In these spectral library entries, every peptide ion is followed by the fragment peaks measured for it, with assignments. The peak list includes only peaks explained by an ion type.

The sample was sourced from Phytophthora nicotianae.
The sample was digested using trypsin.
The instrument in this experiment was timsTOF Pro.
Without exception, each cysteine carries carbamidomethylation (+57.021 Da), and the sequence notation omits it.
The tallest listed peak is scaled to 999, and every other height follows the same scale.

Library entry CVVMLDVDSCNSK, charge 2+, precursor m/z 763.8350
232.113,"60" [a2] 260.112,"223" [b2] 359.175,"229" [b3] 462.222,"63" [a4] 490.221,"322" [b4]
595.254,"67" [y5] 603.305,"208" [b5] 700.331,"74" [b6-H2O] 710.279,"394" [y6] 718.332,"105" [b6]
754.834,"87" [prec-H2O++] 809.351,"138" [y7] 817.399,"106" [b7] 924.380,"884" [y8] 1037.453,"514" [y9]
1168.508,"999" [y10] 1267.566,"634" [y11]
Assignment confidence: 99%